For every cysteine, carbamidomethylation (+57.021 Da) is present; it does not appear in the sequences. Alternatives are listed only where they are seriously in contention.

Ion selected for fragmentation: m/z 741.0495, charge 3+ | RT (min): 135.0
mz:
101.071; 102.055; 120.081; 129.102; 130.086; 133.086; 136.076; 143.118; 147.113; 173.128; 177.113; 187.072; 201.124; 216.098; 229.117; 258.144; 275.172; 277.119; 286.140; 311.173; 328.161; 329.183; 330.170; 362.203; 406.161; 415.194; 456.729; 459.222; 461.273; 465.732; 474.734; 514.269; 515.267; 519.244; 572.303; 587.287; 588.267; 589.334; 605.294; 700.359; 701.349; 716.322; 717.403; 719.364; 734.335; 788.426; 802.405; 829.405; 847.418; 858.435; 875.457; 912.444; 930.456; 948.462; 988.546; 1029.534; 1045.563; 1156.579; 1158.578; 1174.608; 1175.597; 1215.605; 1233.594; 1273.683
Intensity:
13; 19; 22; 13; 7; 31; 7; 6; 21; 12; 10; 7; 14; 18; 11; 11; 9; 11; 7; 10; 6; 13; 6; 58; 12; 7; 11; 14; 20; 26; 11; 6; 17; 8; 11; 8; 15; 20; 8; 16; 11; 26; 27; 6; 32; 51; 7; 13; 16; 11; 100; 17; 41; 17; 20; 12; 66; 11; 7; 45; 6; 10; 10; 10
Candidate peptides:
1) QSIFEEITVEGLSAQQVSQK (confident)
Molecular formula: C96H157N25O35; Precursor mass error: -0.3 ppm; Matched intensity: 81%; Cleavages seen: 16 of 19; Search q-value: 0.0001; Protein: Small ribosomal subunit protein mS45 (MRPS35, P53292); Species: Saccharomyces cerevisiae; Neutral mass: 2220.127 Da
Matched peaks: y1 +K at 147.11, y2 +Q at 275.17, y3 +S at 362.20, y4 +V at 461.27, y5 +Q at 589.33, y7 +AQ at 788.43, y8 +S at 875.46, y9 +L at 988.55, y10 +G at 1045.56, y11 +E at 1174.61, y12 +V at 1273.68, b2 +QS at 216.10, b3 +I at 329.18, b5 +FE at 605.29, b6 +E at 734.34, b7 +I at 847.42, b8 +T at 948.46, b11 +VEG at 1233.59, y1-H2O at 129.10, y1-NH3 at 130.09, y2-NH3 at 258.14, y5-NH3 at 572.30, y6-NH3 at 700.36, y8-NH3 at 858.44, b3-H2O at 311.17, b4-NH3 at 459.22, b5-H2O at 587.29, b5-NH3 at 588.27, b6-H2O at 716.32, b7-H2O at 829.41, b8-H2O at 930.46, b9-H2O at 1029.53, b10-H2O at 1158.58, b11-H2O at 1215.61, a1 at 101.07, internal SI-CO at 173.13, internal EG at 187.07, internal SI at 201.12, internal VE at 229.12, internal FE at 277.12, internal VEG at 286.14, internal AQQ at 328.16, internal FEE at 406.16, internal SAQQ at 415.19, internal IFEE at 519.24, immonium E at 102.06, immonium F at 120.08

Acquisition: Biological source: Saccharomyces cerevisiae. Experimental condition: material: mitochondria. Proteolytic enzyme: trypsin. For these measurements the instrument was Orbitrap Exploris 480.